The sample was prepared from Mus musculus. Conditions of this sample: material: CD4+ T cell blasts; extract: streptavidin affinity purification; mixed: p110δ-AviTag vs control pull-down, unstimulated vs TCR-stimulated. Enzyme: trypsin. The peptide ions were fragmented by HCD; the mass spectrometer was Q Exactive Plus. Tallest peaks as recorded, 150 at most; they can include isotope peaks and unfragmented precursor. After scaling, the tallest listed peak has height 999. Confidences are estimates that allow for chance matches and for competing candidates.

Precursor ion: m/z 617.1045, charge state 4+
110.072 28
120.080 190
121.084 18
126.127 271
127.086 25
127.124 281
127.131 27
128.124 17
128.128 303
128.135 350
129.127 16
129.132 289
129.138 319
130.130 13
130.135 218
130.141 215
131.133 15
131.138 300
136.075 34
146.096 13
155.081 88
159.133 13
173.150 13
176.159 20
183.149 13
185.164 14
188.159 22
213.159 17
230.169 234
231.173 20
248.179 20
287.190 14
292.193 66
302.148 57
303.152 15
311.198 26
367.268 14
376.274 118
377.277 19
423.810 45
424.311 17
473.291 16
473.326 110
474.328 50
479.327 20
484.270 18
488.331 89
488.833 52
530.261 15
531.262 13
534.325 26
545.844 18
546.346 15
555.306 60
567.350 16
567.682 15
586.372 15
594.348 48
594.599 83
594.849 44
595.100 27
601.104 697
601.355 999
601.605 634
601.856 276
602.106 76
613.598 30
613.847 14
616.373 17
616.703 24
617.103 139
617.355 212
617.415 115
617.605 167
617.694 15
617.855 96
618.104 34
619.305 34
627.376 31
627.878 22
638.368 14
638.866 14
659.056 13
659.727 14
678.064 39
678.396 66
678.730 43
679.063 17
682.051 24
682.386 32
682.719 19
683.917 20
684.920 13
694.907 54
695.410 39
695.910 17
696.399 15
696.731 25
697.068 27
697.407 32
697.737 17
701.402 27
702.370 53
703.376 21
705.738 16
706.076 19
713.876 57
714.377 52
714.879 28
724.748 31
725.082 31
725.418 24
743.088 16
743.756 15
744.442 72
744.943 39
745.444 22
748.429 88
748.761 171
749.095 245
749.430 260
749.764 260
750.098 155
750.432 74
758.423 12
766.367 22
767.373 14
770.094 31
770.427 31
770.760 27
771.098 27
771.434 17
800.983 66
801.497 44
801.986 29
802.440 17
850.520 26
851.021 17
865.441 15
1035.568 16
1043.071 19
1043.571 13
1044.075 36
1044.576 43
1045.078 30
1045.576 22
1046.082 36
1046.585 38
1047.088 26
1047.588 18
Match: (tmt)-GM(ox)GGAFVLVLYDEIK(tmt)K(tmt) with a sodium ion in place of a proton (+21.982 Da); the site is not settled, probability 90%
Precursor neutral mass: 2464.389 Da
Interpreted peaks:
376.274 y1
367.268 y2++
423.810 y3++
488.331 y4++
638.368 y6++
694.907 y7++
744.442 y8++
800.983 y9++
534.325 y9+++
850.520 y10++
567.350 y10+++
659.056 y13+++
678.064 y14+++
287.190 b1
619.305 b5
766.367 b6
865.441 b7
479.327 y4-H2O++
484.270 b4-CH4SO
530.261 b4-H2O
555.306 b5-CH4SO
702.370 b6-CH4SO
601.104 precursor-CH4SO++++
617.103 precursor++++
120.080 Imm-F
136.075 Imm-Y
230.169 tag ion
126.127 reporter
127.124 reporter
127.131 reporter
128.124 reporter
128.128 reporter
128.135 reporter
129.127 reporter
129.132 reporter
129.138 reporter
130.130 reporter
130.135 reporter
130.141 reporter
131.133 reporter
131.138 reporter
121.084 Imm-F isotope
231.173 tag ion isotope
377.277 y1 isotope
424.311 y3++ isotope
488.833 y4++ isotope
567.682 y10+++ isotope
601.355 precursor-CH4SO++++ isotope
601.605 precursor-CH4SO++++ 2nd isotope
601.856 precursor-CH4SO++++ 3rd isotope
617.355 precursor++++ isotope
617.605 precursor++++ 2nd isotope
617.855 precursor++++ 3rd isotope
638.866 y6++ isotope
678.396 y14+++ isotope
678.730 y14+++ 2nd isotope
679.063 y14+++ 3rd isotope
695.410 y7++ isotope
695.910 y7++ 2nd isotope
703.376 b6-CH4SO isotope
744.943 y8++ isotope
745.444 y8++ 2nd isotope
767.373 b6 isotope
851.021 y10++ isotope